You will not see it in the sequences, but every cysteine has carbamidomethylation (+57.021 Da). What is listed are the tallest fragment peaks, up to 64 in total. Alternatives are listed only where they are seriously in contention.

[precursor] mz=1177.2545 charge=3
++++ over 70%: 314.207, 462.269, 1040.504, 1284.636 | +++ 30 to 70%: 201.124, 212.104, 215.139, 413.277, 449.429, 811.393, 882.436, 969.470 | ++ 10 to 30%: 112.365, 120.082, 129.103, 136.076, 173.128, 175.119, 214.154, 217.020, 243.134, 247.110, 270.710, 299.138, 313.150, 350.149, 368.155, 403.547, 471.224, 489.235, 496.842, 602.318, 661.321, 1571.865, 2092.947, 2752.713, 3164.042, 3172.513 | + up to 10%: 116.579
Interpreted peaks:
175.119 → y1
462.269 → y4
811.393 → y7
882.436 → y8
969.470 → y9
1040.504 → y10
1284.636 → y12
243.134 → b2
489.235 → b4-H2O
602.318 → b5-H2O
215.139 → a2
173.128 → SI-CO internal
201.124 → SI internal
212.104 → NP internal
299.138 → SNP internal
471.224 → PATSN internal
120.082 → immonium F
136.076 → immonium Y
Peptide call: EIYTIKWSPTGPATSNPNSSIMLASASFDSTVR via the M+1 peak
ID confidence: 0.85
Mods: none
Elemental formula: C155H242N40O52S
Share of listed intensity explained: 60%
Bonds covered: 8 of 32
Source protein: F-box-like/WD repeat-containing protein TBL1Y (TBL1Y, Q9BQ87)
Location: 403-435
Precursor neutral mass: 3528.742 Da (M+1 peak)
Stretches of unproven order: E1-I2, Y3-I21, M22-L23, S27-D29, S30-V32

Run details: The sample originates from Homo sapiens. The proteins had been digested by trypsin. MS/MS fragmentation: HCD.